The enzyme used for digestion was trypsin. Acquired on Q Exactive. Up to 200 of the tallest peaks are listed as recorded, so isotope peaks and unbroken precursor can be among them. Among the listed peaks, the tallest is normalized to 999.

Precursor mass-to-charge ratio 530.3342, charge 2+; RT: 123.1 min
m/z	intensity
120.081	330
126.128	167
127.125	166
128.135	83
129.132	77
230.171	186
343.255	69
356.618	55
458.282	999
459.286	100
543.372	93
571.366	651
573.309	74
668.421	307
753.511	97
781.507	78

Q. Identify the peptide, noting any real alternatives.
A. (+229.16)-LDIPLIF
P(correct): 95%

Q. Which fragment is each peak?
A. b1 (343.255), b2 (458.282), b3 (571.366), b4 (668.421), b5 (781.507), a3 (543.372), a5 (753.511), imm F (120.081), whole tag (230.171), reporter (126.128), reporter (127.125), reporter (128.135), reporter (129.132), b2 isotope (459.286)

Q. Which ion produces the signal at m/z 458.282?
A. m/z 458.282 is assigned as b2, that is, the first 2 residues (LD), charge 1+.

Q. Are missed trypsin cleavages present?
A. Zero missed sites.

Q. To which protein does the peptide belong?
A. glucuronosyltransferase (ugt2a1, A0A8M1NX95), residues 168 to 174; number of other genes with the same peptide: 1.

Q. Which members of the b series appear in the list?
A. b1, b2, b3, b4 and b5.